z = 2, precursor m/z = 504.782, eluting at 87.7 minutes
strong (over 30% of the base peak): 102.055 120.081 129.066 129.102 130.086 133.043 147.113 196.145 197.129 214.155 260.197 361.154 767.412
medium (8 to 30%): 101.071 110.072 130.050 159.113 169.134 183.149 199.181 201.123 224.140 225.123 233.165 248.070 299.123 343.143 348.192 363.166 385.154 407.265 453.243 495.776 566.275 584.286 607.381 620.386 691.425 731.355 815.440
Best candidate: QIC(cam)SLFLK (99%)
Mods: carbamidomethylation on C3; Monoisotopic mass: 1007.5474 Da; Intensity explained: 64%; Bond coverage: 5 of 7; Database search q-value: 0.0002; Protein: DNA helicase B (Helb, Q6NVF4); Observed mass: 1007.549 Da
Peak assignments: y1 = 147.113, y2 = 260.197, y3 = 407.265, y5 = 607.381, y6 = 767.412, y1-H2O = 129.102, y1-NH3 = 130.086, b2-H2O = 224.140, b2-NH3 = 225.123, b3-NH3 = 385.154, b5-H2O = 584.286, b6-H2O = 731.355, a1 = 101.071, a2 = 214.155, precursor-H2O(2+) = 495.776, int. SL = 201.123, int. C(cam)S = 248.070, int. IC(cam)S-H2O = 343.143, int. SLF = 348.192, int. IC(cam)S = 361.154, imm. F = 120.081, imm. C(cam) = 133.043

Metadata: The sample analysed here came from Mus musculus. Recorded for this sample: fraction: SAX fraction pH 11. Protein digestion was performed with trypsin. Peptide fragmentation: HCD.